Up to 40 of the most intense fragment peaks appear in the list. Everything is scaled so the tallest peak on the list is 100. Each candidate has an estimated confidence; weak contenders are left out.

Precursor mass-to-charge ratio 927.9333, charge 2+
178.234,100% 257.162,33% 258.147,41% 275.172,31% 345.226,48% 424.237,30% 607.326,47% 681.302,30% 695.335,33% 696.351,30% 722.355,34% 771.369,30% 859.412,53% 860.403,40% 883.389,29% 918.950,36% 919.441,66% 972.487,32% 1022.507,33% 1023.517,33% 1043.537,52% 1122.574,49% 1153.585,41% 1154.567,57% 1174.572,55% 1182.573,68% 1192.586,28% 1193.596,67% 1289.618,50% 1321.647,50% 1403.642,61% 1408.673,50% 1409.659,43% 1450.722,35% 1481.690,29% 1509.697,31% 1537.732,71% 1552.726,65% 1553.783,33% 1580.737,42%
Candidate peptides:
1) SGGLHNDMAIHDFDVAR | 0.99
Precursor error: +2.2 ppm
Explained intensity: 33%
Bond coverage: 9 of 16
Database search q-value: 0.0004
Protein: Uncharacterized protein (I4F81_006538, A0ACC3C123)
Order taken from the database: S1-H5, F13-D14, V15-R17
Interpreted peaks: y3 at 345.226; y5 at 607.326; y6 at 722.355; y7 at 859.412; y8 at 972.487; y9 at 1043.537; y10 at 1174.572; y11 at 1289.618; y12 at 1403.642; b7 at 681.302; b9 at 883.389; precursor-H2O²⁺ at 918.950; precursor-NH3²⁺ at 919.441

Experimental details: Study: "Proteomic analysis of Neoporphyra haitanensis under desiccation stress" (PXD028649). Sample species: Pyropia haitanensis. Sample details: material: thalli; treatment: desiccation to 5% relative water content. Proteins were digested with trypsin. Instrument and fragmentation method: Orbitrap Fusion Lumos, HCD.